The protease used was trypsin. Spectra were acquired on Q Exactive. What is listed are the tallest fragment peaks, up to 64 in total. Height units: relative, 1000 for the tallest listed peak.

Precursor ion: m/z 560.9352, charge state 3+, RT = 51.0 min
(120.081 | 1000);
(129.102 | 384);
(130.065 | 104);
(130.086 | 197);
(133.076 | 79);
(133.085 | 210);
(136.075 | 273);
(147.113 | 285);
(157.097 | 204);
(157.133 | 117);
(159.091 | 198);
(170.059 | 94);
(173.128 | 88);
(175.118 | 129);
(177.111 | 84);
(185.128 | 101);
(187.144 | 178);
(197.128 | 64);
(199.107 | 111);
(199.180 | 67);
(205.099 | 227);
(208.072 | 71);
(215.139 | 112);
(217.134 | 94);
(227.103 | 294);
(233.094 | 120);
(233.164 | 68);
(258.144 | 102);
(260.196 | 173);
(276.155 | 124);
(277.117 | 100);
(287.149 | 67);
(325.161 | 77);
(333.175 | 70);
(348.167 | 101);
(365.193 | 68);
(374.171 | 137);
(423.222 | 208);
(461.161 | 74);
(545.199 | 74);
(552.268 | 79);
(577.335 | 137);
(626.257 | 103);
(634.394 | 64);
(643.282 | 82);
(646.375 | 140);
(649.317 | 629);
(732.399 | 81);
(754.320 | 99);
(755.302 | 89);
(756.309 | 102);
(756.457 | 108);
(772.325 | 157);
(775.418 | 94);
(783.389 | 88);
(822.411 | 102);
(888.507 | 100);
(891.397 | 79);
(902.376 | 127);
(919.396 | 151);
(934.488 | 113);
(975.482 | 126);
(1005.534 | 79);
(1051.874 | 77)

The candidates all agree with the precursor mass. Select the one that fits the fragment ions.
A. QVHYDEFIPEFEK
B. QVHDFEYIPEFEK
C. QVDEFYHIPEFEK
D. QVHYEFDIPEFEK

It's A: QVHYDEFIPEFEK.

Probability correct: 0.99
Annotation: 120.081 Imm-F, 129.102 y1-H2O, 130.086 y1-NH3, 136.075 Imm-Y, 147.113 y1, 199.107 int(PE-CO), 227.103 int(PE), 258.144 y2-H2O, 276.155 y2, 277.117 int(EF), 325.161 y5++, 348.167 b3-NH3, 365.193 b3, 374.171 int(PEF), 423.222 y3, 545.199 int(HYDE), 552.268 y4, 626.257 b5-NH3, 643.282 b5, 649.317 y5, 754.320 b6-H2O, 755.302 b6-NH3, 772.325 b6, 891.397 a7, 919.396 b7